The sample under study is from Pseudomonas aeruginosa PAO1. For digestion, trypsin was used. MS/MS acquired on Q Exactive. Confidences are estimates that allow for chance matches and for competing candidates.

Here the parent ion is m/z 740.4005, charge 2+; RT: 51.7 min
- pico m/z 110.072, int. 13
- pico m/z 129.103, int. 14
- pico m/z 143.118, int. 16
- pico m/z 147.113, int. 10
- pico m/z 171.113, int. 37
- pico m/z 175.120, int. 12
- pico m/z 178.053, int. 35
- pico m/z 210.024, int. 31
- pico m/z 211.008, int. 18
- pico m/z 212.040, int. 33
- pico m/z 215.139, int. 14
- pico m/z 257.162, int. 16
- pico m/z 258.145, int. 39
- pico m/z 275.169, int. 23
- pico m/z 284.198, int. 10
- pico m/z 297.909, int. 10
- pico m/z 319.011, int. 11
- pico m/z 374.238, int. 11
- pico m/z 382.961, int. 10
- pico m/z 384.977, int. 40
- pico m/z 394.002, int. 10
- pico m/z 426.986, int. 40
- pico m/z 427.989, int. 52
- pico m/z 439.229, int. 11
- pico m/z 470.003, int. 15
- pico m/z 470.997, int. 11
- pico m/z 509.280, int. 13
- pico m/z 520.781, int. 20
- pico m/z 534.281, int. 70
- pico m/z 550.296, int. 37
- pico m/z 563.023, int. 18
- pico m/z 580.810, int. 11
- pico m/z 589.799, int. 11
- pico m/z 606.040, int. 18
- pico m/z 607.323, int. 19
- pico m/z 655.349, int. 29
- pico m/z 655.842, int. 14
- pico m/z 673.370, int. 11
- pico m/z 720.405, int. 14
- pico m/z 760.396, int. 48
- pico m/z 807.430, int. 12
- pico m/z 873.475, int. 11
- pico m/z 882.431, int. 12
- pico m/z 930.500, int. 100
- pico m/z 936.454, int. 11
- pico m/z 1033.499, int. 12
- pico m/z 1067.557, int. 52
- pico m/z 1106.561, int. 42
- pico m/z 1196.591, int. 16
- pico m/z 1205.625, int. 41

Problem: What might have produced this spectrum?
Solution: AVLEHGLSGGGQVQK
Reliability: secure

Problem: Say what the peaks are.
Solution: 110.072 -> imm(H), 129.103 -> y1-H2O, 143.118 -> a2, 147.113 -> y1, 171.113 -> b2, 257.162 -> y2-H2O, 258.145 -> y2-NH3, 275.169 -> y2, 284.198 -> b3, 374.238 -> y3, 534.281 -> y11^2+, 550.296 -> b5, 589.799 -> y12-H2O^2+, 607.323 -> b6, 655.349 -> y13^2+, 673.370 -> y7, 720.405 -> b7, 760.396 -> y8, 807.430 -> b8, 873.475 -> y9, 930.500 -> y10, 1067.557 -> y11, 1106.561 -> b12, 1196.591 -> y12, 1205.625 -> b13

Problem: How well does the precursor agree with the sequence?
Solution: Theoretical m/z = 740.3993, thus error = +1.6 ppm.

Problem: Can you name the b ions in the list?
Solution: b2, b3, b5, b6, b7, b8, b12 and b13.

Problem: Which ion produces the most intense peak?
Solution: mz=930.500; ion=y10; description=the last 10 residues (GLSGGGQVQK), charge 1+